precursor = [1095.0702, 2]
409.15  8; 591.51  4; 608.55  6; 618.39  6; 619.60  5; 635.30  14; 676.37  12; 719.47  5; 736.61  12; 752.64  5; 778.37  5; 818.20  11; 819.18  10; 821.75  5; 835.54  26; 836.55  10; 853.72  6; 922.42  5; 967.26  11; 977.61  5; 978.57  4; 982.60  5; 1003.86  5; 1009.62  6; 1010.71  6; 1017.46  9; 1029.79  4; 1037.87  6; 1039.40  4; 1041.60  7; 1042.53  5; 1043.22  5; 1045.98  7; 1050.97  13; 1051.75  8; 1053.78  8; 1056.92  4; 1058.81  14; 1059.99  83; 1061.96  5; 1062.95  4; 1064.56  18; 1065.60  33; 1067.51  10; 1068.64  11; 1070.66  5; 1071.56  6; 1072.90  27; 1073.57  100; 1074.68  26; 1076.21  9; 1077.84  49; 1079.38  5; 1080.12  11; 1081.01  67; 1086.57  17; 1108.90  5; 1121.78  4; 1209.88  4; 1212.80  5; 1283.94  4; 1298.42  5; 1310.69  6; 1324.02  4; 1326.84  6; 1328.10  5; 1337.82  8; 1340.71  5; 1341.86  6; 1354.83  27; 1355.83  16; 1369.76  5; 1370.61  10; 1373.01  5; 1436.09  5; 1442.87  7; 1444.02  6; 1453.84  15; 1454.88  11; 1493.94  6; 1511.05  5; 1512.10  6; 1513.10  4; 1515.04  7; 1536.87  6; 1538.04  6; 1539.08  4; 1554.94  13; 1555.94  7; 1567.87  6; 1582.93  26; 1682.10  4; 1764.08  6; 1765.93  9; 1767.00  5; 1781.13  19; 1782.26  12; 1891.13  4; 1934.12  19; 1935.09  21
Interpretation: RVPAPTNLQFTEVTPESFR
Match confidence: confident
Molecular formula: C98H153N27O30
Precursor mass error: -0.8 ppm
Backbone bonds with an ion: 10 of 18
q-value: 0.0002
Protein match: Collagen alpha-1(XII) chain (Col12a1, Q60847)
Order not shown by the fragments: P3-A4, P5-T6, N7-L8, T11-E12, V13-T14, P15-E16, S17-R19
Fragment assignments:
* 618.39 = y5-NH3
* 635.30 = y5
* 736.61 = b7 or y6
* 821.75 = a8
* 835.54 = y7
* 836.55 = y7 iso1
* 977.61 = b9
* 1017.46 = y18^2
* 1065.60 = y9
* 1212.80 = y10
* 1326.84 = a12
* 1337.82 = b12-NH3
* 1340.71 = y11
* 1354.83 = b12
* 1355.83 = b12 iso1
* 1453.84 = y12 or b13
* 1536.87 = b14-H2O
* 1554.94 = b14
* 1555.94 = b14 iso1
* 1567.87 = y13
* 1764.08 = b16-NH3
* 1765.93 = y15
* 1767.00 = y15 iso1
* 1781.13 = b16
* 1782.26 = b16 iso1
* 1934.12 = y17
* 1935.09 = y17 iso1

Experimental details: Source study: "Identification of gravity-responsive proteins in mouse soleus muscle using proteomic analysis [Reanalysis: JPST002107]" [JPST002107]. The biological material was derived from Mus musculus. Protease for the digest: trypsin. Recorded with CID fragmentation (instrument: LTQ Orbitrap Elite). Fragments were measured at unit resolution, so match them within 0.5 m/z.